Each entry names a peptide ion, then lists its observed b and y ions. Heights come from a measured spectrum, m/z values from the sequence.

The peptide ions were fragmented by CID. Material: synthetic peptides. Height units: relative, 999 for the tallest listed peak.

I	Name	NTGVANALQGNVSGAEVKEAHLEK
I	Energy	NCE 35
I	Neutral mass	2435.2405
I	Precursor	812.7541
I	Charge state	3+
#m/z  intensità  assegnazione
273.119  40  b3
372.188  60  b4
389.239  10  y3
427.740  20  y7++
443.225  40  b5
477.274  30  y8++
526.298  40  y4
541.796  20  y9++
557.268  30  b6
577.314  20  y10++
597.336  40  y5
605.825  30  y11++
628.305  60  b7
649.341  70  y12++
698.875  50  y13++
726.378  60  y6
741.389  230  b8
755.897  120  y14++
784.407  529  y15++
848.437  310  y16++
854.473  20  y7
869.448  30  b9
904.979  539  y17++
920.463  30  b19++
926.469  30  b10
940.497  260  y18++
953.541  60  y8
955.982  30  b20++
997.519  559  y19++
1024.511  90  b21++
1033.037  999  y20++
1040.512  20  b11
1081.053  40  b22++
1082.584  160  y9
1111.082  370  y22++
1139.580  20  b12
1145.575  40  b23++
1153.621  10  y10
1161.606  20  y23++
1210.643  10  y11
1297.675  20  y12

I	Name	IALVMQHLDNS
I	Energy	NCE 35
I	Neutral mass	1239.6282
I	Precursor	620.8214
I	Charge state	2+
#m/z  intensità  assegnazione
185.128  110  b2
220.093  80  y2
298.213  310  b3
335.120  60  y3
397.281  290  b4
422.685  10  y7++
448.204  60  y4
453.765  40  b8++
472.219  40  y8++
511.279  290  b9++
528.321  480  b5
564.279  150  y10++
568.300  919  b10++
585.263  340  y5
656.380  140  b6
713.321  240  y6
793.439  160  b7
844.362  999  y7
906.523  320  b8
943.430  450  y8
1021.550  619  b9
1056.514  350  y9
1127.551  70  y10
1135.593  20  b10

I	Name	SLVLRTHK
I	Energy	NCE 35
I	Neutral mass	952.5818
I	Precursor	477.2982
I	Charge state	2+
#m/z  intensità  assegnazione
147.113  105  y1
201.123  315  b2
300.192  158  b3
327.706  53  y5++
377.240  421  y6++
385.219  105  y3
404.245  210  b7++
413.276  368  b4
433.782  105  y7++
541.320  210  y4
569.377  210  b5
654.405  473  y5
670.425  105  b6
753.473  473  y6
807.484  999  b7